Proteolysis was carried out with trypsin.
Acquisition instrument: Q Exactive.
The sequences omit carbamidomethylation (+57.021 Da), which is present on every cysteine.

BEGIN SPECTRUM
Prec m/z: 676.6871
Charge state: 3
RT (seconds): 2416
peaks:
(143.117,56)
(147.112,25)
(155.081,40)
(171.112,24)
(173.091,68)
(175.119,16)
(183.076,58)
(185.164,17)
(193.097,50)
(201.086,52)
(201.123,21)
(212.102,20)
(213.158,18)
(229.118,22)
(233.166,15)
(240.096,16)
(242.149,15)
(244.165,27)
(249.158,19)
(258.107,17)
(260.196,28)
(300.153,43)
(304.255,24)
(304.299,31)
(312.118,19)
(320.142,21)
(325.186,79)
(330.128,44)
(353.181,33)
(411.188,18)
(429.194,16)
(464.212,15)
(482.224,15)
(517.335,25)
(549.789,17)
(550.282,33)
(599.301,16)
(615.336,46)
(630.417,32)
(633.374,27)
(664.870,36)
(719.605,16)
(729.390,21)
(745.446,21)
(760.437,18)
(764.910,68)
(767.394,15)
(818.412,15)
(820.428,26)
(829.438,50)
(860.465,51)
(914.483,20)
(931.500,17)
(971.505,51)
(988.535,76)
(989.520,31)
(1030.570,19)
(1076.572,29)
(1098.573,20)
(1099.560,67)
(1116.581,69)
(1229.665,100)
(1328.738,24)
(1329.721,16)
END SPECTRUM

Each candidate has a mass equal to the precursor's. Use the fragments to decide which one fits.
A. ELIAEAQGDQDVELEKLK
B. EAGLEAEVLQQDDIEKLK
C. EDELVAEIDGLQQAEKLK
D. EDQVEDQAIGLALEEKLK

Candidate B. Ion matches (b and y): 4 for A, 18 for B, 3 for C and 3 for D.

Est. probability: 99%
Fragment annotation: 143.117 is int GL-CO | 147.112 is y1 | 171.112 is int GL | 173.091 is a2 | 183.076 is b2-H2O | 185.164 is int VL-CO | 201.086 is b2 | 201.123 is int EV-CO | 213.158 is int VL | 229.118 is int EV | 240.096 is b3-H2O | 242.149 is int LQ | 258.107 is b3 | 260.196 is y2 | 300.153 is int GLE | 312.118 is int EAE-H2O | 330.128 is int EAE | 353.181 is b4-H2O | 429.194 is int EAEV | 482.224 is b5-H2O | 517.335 is y4 | 549.789 is y9-H2O^2+ | 550.282 is y9-NH3^2+ | 615.336 is y10^2+ | 630.417 is y5 | 664.870 is y11^2+ | 729.390 is y12^2+ | 745.446 is y6 | 764.910 is y13^2+ | 820.428 is y14-H2O^2+ | 829.438 is y14^2+ | 860.465 is y7 | 914.483 is y16^2+ | 971.505 is y8-NH3 | 988.535 is y8 | 1098.573 is y9-H2O | 1099.560 is y9-NH3 | 1116.581 is y9 | 1229.665 is y10 | 1328.738 is y11